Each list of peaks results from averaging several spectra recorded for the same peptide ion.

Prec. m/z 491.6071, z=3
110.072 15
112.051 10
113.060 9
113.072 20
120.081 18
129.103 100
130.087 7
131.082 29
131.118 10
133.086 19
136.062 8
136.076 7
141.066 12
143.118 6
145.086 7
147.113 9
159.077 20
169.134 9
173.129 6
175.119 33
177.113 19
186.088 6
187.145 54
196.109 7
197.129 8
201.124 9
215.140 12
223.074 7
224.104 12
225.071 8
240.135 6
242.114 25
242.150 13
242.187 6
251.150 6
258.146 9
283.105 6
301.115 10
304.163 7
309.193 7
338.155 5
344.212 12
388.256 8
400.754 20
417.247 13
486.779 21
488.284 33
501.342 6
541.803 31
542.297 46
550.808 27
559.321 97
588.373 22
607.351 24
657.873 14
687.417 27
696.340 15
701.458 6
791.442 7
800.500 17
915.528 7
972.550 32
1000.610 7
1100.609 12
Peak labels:
- 131.082: a2
- 141.066: b2-H2O
- 159.077: b2
- 175.119: y1
- 186.088: internal QG
- 187.145: internal TL-CO
- 197.129: internal TL-H2O
- 215.140: internal TL
- 242.114: b3-H2O
- 242.150: internal LQ
- 242.187: internal LK
- 301.115: internal QGD
- 304.163: y2
- 344.212: y6++
- 400.754: y7++
- 417.247: y3
- 486.779: y9++
- 488.284: y4
- 541.803: y10-H2O++
- 542.297: y5-NH3
- 550.808: y10++
- 559.321: y5
- 607.351: y11++
- 657.873: y12++
- 687.417: y6
- 800.500: y7
- 915.528: y8
- 972.550: y9
- 1100.609: y10
Candidate sequences:
1. GTTLQGDLKAAIER	99%
Modifications: none
Calculated monoisotopic mass: 1471.7995 Da
Cleavages seen: 12 of 13
Protein match: Superoxide dismutase [Mn] (sodA, P00448)
Protein positions: 92-105
Taxon: Escherichia coli
Order taken from the database: G1-T2

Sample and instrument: This sample is of Escherichia coli origin. Fragmentation = HCD.